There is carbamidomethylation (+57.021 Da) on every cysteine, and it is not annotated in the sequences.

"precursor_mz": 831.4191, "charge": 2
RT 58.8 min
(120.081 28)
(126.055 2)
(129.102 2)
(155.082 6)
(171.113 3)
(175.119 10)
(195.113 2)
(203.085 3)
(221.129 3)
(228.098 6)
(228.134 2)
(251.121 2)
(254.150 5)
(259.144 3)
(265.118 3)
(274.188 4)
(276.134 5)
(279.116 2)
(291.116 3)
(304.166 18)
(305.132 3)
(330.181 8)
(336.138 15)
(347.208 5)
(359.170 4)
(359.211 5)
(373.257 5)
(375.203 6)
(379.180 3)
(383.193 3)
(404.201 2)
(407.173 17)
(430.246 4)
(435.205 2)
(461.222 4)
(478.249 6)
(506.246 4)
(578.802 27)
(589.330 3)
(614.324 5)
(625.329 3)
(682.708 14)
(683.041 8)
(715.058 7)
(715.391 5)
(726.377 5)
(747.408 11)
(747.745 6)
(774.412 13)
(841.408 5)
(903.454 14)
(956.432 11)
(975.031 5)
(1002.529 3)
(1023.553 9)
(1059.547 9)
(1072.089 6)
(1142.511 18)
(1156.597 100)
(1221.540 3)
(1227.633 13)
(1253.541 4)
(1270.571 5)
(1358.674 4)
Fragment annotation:
y1: 175.119
y2: 274.188
y3: 373.257
y5: 589.330
y7: 774.412
y8: 903.454
y9: 1002.529
y10: 1059.547
y11: 1156.597
y11++: 578.802
y12: 1227.633
y12++: 614.324
y13: 1358.674
b3: 304.166
b4: 435.205
b5: 506.246
a2: 129.102
a5: 478.249
PG internal: 155.082
MA internal: 203.085
FM-CO internal: 251.121
PGV internal: 254.150
FM internal: 279.116
GFM internal: 336.138
PGVE internal: 383.193
GFMA internal: 407.173
imm(F): 120.081
ID: VGFMAPGVEGQTDVVR (confident)
Precursor mass error: -0.4 ppm | Matched intensity: 62% | Species: Myxococcus xanthus

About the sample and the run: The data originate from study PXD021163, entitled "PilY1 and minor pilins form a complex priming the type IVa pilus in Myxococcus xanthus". The sample was prepared from Myxococcus xanthus DK 1622. Conditions of this sample: strain: DK1622 derivative. For digestion, trypsin was used. The spectra were recorded on Q Exactive.